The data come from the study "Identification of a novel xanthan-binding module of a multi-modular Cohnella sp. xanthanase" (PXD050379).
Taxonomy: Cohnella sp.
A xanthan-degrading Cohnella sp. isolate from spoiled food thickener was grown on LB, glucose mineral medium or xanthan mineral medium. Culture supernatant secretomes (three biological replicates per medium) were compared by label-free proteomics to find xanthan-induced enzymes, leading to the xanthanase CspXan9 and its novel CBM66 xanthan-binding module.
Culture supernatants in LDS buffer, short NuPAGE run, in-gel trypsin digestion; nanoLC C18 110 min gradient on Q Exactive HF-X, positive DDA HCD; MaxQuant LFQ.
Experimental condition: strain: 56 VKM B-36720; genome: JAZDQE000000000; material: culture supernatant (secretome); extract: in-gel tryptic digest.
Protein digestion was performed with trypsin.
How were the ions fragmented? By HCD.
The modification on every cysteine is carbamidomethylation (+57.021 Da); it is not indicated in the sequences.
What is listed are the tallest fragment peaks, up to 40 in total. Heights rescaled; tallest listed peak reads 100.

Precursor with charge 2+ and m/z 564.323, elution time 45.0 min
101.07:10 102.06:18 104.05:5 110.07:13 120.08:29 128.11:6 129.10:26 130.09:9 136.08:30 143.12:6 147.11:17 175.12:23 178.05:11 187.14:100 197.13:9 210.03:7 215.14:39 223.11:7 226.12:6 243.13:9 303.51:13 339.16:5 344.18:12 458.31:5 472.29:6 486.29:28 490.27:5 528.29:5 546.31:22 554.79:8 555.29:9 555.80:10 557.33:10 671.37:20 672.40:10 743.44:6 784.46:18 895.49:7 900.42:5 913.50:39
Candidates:
1. TLELNAPIEK 0.99
Modified residues: none; Elemental formula: C50H86N12O17; Calculated mass: 1126.6234 Da; Bonds covered: 6 of 9; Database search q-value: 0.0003; From protein: SRPBCC domain-containing protein (KB449_04065, A0ABT6TB99); Residues: 13-22; Order not shown by the fragments: T1-L2, P7-E9
Assignments:
y1	147.11
y4	486.29
y5	557.33
y6	671.37
y7	784.46
y8	913.50
b2	215.14
b3	344.18
y1-H2O	129.10
y1-NH3	130.09
y8-H2O	895.49
b2-H2O	197.13
a2	187.14
internal LE	243.13
imm. E	102.06